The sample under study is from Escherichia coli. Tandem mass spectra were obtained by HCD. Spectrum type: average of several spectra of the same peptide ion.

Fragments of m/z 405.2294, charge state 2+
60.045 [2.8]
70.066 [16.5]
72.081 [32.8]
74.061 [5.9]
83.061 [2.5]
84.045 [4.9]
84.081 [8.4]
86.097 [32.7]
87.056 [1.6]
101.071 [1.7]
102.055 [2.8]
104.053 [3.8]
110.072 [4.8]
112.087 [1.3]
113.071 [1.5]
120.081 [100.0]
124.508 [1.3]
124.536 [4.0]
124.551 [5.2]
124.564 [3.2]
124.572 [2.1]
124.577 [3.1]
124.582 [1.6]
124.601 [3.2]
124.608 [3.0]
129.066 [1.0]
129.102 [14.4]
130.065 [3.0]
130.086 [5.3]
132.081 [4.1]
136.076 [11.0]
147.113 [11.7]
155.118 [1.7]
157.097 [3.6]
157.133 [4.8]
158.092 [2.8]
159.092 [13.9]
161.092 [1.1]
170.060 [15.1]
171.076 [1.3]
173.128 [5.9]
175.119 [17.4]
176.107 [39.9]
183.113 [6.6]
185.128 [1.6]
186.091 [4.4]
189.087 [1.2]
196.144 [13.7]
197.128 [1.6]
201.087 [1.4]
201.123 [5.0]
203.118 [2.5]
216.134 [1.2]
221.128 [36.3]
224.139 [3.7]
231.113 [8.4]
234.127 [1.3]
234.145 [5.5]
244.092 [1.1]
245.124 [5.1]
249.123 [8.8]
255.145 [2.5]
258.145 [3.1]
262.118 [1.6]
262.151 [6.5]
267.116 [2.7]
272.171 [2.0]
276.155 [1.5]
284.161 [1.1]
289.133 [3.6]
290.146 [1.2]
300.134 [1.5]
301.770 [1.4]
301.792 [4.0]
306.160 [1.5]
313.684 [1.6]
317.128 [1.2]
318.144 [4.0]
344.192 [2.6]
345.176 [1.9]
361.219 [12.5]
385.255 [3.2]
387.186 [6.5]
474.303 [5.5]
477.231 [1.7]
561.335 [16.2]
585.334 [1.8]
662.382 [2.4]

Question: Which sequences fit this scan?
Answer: FTSLVSR
Match confidence: secure

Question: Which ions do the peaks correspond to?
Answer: {"60.045": "S immonium", "72.081": "V immonium", "74.061": "T immonium", "86.097": "L/I immonium", "112.087": "R-NH3 immonium", "120.081": "F immonium", "158.092": "y1-NH3", "161.092": "TS-CO internal", "171.076": "TS-H2O internal", "173.128": "SL-CO internal", "175.119": "y1", "183.113": "SL-H2O internal", "189.087": "TS internal", "201.123": "SL internal", "221.128": "a2", "231.113": "b2-H2O", "245.124": "y2-NH3", "249.123": "b2", "262.151": "y2", "318.144": "b3-H2O", "344.192": "y3-NH3", "361.219": "y3", "474.303": "y4", "561.335": "y5", "662.382": "y6"}